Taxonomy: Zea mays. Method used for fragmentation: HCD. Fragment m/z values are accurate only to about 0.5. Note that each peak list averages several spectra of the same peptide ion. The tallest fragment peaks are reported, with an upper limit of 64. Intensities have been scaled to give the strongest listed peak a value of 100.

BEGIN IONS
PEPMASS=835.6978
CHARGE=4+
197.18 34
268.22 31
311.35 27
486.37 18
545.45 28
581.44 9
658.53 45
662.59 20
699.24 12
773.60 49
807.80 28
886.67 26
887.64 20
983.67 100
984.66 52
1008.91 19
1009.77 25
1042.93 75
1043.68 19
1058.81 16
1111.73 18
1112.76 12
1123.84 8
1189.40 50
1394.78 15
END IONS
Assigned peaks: {"545.45": "y5", "658.53": "y6 +I", "773.60": "y7 +D", "886.67": "y8 +L", "983.67": "y9 +P", "1111.73": "y10 +K", "662.59": "y12²⁺ +PD", "1394.78": "y13 +A", "1189.40": "y21²⁺", "1042.93": "y28³⁺", "486.37": "b5", "1008.91": "b18²⁺", "197.18": "b2-H2O", "268.22": "b3-H2O", "581.44": "b6-H2O", "984.66": "y9 isotope", "1112.76": "y10 isotope"}
Call: LTAAEILNHPWIREDGEAPDKPLDITVIGR
Reliability: high, 90%
Next best: none
Modified residues: none; Formula: C149H239N41O46; Calculated mass: 3338.7623 Da; Explained intensity: 80%; Bonds covered: 11 of 29; Stretches of unproven order: L1-T2, A3-E5, I6-H9, P10-E17, P19-D20, T26-R30